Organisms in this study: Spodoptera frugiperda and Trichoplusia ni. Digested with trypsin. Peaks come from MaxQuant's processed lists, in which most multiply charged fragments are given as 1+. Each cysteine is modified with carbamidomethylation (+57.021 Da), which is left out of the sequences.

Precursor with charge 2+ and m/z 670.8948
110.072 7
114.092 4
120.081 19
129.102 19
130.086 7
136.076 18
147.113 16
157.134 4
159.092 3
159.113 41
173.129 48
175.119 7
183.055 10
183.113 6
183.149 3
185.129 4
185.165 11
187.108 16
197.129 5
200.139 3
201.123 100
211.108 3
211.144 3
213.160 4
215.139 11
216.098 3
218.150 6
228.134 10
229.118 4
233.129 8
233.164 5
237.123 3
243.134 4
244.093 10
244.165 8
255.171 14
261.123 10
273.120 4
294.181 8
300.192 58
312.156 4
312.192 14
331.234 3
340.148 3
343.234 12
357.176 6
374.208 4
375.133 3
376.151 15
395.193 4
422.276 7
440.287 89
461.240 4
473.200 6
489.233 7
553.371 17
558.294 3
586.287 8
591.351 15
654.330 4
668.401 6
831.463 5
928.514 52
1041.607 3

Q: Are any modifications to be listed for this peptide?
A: Modifications to report: none.

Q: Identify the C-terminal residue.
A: The residue is lysine (K).

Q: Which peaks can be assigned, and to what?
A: 147.113 y1 +K | 343.234 y3 +PV | 440.287 y4 +P | 553.371 y5 +L | 668.401 y6 +D | 831.463 y7 +Y | 928.514 y8 +P | 1041.607 y9 +I | 201.123 b2 +SL | 300.192 b3 +V | 129.102 y1-H2O | 130.086 y1-NH3 | 422.276 y4-H2O | 183.113 b2-H2O | 173.129 a2 | 183.149 internal IP-CO | 185.165 internal LV-CO | 197.129 internal PV | 211.144 internal IP | 213.160 internal LV | 229.118 internal DL | 233.129 internal PY-CO | 261.123 internal PY | 294.181 internal PPV | 374.208 internal IPY | 376.151 internal PYD | 489.233 internal IPYD | 586.287 internal PYDLP | 136.076 Y immonium

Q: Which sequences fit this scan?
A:
  SLVIPYDLPPVK, probability 0.99

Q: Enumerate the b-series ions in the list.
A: b2 and b3.

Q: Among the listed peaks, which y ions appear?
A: y1, y3, y4, y5, y6, y7, y8 and y9.

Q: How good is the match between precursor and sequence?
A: The computed m/z is 670.8948; the error is therefore -0.1 ppm.